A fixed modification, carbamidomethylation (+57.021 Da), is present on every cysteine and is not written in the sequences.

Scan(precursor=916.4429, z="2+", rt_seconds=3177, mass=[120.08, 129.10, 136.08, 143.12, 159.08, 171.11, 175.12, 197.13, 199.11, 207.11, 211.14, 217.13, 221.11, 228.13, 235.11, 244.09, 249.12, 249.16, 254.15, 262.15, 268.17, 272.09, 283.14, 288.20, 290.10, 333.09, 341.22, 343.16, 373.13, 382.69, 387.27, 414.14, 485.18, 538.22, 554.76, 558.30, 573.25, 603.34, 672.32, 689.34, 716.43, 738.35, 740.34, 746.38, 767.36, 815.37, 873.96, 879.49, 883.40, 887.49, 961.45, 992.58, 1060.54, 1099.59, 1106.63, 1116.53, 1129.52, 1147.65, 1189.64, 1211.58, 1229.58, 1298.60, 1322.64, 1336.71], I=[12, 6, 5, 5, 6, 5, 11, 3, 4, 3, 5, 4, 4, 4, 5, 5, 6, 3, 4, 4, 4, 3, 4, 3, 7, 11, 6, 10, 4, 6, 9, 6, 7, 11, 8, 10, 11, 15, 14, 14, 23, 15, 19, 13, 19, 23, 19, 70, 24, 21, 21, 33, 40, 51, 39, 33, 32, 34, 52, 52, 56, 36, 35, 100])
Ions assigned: 120.08 immonium F; 136.08 immonium Y; 175.12 y1; 288.20 y2; 333.09 b3; 387.27 y3; 414.14 b4-H2O; 603.34 y5; 716.43 y6; 879.49 y7; 992.58 y8; 1106.63 y9
Possible peptides:
1. GCDVFM[Oxidation]NLYITDVIR [0.99]
Monoisotopic mass: 1830.8644 Da
Error: +3.7 ppm
Bond coverage: 9 of 14
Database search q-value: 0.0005
From protein: U6 snRNA-associated Sm-like protein LSm4 (LSM4, A0A7S0VCK5)
Position in protein: 31-45

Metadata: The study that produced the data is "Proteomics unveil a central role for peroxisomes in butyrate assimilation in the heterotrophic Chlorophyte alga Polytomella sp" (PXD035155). Organism(s): Polytomella sp. SAG 198.80. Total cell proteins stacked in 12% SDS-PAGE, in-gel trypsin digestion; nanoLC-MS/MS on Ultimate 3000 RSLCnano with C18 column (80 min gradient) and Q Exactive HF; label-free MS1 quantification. The sample: strain: SAG 198.80; material: cells; medium: HAP medium with acetate (1 gC/L); time: exponential growth phase. Protease: trypsin. What were the spectra measured on? Q Exactive HF.